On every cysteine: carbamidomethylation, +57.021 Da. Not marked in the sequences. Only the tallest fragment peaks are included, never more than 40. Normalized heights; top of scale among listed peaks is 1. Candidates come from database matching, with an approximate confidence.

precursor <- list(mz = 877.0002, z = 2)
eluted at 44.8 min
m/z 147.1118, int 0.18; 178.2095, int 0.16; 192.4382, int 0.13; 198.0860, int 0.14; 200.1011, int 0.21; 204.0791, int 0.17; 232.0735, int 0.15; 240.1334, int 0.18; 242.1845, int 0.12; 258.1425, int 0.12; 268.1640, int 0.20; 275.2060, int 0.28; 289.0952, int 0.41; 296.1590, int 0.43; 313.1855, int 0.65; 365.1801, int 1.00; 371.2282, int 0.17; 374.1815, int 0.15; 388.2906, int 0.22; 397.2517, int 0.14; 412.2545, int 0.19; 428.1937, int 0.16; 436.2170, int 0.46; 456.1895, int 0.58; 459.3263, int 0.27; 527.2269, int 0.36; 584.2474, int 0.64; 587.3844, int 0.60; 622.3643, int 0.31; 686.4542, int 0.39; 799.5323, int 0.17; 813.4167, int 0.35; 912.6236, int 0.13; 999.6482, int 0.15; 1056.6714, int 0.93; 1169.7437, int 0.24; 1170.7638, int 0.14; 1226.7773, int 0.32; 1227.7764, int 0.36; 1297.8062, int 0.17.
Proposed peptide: (-17.03)-QLACAGIGSLLVGAALKK (99%)
Molecular formula: C78H137N21O22S | Calculated mass: 1751.9968 Da | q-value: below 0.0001 | Observed mass: 1751.986 Da | Residues whose order the peaks leave open: Q1-A3, G13-A14
Interpreted peaks: 147.1118: y1+ | 200.1011: GAA internal | 204.0791: AC-CO internal | 232.0735: AC internal | 240.1334: IGS-H2O internal | 242.1845: LK internal | 258.1425: IGS internal | 268.1640: a3+ | 275.2060: y2+ | 289.0952: CAG internal | 296.1590: b3+ | 313.1855: GAAL internal | 371.2282: IGSL internal | 388.2906: y3+ | 428.1937: a4+ | 456.1895: b4+ | 459.3263: y4+ | 527.2269: b5+ | 584.2474: b6+ | 587.3844: y6+ | 686.4542: y7+ | 799.5323: y8+ | 912.6236: y9+ | 999.6482: y10+ | 1056.6714: y11+ | 1169.7437: y12+ | 1226.7773: y13+ | 1227.7764: y13+ isotope | 1297.8062: y14+

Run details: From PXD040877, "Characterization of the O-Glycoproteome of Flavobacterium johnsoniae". The sample comes from Flavobacterium johnsoniae UW101. The digestion used trypsin. Tandem mass spectra were obtained on Orbitrap Fusion Lumos.